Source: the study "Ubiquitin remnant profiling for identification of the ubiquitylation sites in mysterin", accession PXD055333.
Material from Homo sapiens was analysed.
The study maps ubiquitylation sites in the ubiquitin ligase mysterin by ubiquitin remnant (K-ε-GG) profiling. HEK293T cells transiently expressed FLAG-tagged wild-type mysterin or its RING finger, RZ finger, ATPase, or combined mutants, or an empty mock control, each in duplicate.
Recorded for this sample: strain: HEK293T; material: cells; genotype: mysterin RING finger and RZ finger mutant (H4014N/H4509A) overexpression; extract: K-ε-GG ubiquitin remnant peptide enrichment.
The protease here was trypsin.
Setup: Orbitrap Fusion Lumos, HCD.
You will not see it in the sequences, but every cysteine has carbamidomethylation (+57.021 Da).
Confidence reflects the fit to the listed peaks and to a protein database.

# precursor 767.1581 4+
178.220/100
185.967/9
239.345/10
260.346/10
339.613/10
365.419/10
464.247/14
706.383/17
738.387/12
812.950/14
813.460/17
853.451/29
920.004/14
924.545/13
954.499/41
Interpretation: GERLELLIDKTENLVDSSVTFK(gg)TTSR (confidence 0.90)
Modified residues: a diglycine remnant of ubiquitin on K22 | Molecular formula: C131H221N37O47 | Cleavages seen: 7 of 25 | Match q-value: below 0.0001 | Protein: Vesicle-associated membrane protein 7 (VAMP7, P51809) | Position in protein: 151-176 | Species: Homo sapiens | Observed mass: 3064.603 Da | Stretches of unproven order: G1-I8, D9-L14, V15-D16, S17-V19, T23-R26
Ion assignments: 954.499 y(7)+, 853.451 y(6)+, 706.383 y(5)+, 920.004 b(16)++, 812.950 b(14)++, 464.247 y(4)+, 924.545 b(8)+, 738.387 b(20)+++